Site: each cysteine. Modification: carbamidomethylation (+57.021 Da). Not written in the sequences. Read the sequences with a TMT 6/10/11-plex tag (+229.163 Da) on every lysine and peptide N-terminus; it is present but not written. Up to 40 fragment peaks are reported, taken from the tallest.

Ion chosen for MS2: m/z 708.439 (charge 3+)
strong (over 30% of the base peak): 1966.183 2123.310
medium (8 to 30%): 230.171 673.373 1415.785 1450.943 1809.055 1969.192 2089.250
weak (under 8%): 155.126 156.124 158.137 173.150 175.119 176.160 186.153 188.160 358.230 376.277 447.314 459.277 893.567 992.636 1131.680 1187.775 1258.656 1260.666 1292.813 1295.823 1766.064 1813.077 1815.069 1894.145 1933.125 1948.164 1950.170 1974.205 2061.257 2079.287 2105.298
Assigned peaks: {"tag ion": 230.171, "b2": 358.230, "y1": 376.277, "b3": 459.277, "b5": 673.373, "y3": 893.567, "y4": 992.636, "b7": 1131.680, "y6": 1450.943, "precursor": 2123.310}
Best match: GATVDKTVCKK
Assignment confidence: high, 90%
Calculated mass: 2122.2955 Da; Explained intensity: 48%; Cleavages seen: 6 of 10; From protein: Pre-mRNA-processing-splicing factor 8 (PRPF8, Q6P2Q9); Position in protein: 764-774; Order not shown by the fragments: G1-A2, V4-D5, K6-T7, C9-K10

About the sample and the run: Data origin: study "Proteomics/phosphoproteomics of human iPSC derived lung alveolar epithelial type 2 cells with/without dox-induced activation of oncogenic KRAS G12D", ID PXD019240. Organism of origin: Homo sapiens. The sample: strain: iPSC line with NKX2-1 GFP and SFTPC tdTomato reporters; material: iPSC-derived alveolar epithelial type 2 cells; genotype: doxycycline-inducible KRAS G12D in AAVS1; extract: whole proteome; tmt mix: doxycycline vs vehicle. The peptides result from digestion with trypsin. Instrument used: Q Exactive HF-X. Charge deconvolution was applied to those fragments whose charge was readable.